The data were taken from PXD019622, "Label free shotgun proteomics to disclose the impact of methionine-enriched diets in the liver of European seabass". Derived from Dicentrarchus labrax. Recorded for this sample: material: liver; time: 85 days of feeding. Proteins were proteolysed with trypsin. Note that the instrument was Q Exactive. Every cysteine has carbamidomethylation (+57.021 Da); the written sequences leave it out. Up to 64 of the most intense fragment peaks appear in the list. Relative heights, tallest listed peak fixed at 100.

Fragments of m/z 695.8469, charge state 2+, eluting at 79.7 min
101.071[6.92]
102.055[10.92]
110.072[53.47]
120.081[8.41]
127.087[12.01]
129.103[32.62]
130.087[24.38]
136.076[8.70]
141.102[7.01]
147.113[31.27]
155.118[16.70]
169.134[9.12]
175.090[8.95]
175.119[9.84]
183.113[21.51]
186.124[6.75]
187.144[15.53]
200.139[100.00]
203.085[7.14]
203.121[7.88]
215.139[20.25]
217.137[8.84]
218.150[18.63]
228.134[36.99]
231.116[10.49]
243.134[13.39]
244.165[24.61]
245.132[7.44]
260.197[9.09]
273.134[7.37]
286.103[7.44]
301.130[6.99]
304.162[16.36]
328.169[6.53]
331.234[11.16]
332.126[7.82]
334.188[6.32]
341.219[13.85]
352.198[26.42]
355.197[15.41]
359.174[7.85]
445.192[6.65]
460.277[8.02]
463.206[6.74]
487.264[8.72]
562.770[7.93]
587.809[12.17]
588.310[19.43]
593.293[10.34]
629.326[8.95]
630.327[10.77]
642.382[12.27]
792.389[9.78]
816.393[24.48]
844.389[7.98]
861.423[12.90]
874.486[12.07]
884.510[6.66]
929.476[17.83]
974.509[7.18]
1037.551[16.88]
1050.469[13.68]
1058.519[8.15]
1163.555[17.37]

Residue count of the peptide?
Residue count: 12.

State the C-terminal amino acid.
K (lysine).

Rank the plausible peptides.
NILEEAQGYEPK
Certainty: 99%

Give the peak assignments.
* 101.071 = Q immonium
* 102.055 = E immonium
* 129.103 = y1-H2O
* 130.087 = y1-NH3
* 136.076 = Y immonium
* 147.113 = y1
* 200.139 = a2
* 228.134 = b2
* 244.165 = y2
* 341.219 = b3
* 355.197 = y3-H2O
* 593.293 = y5
* 792.389 = y7
* 1050.469 = y9
* 1163.555 = y10

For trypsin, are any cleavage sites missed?
Missed cleavages: none.

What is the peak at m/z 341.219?
It is b3 at m/z 341.219: the first 3 residues (NIL), charge 1+.

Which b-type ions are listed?
b2 and b3.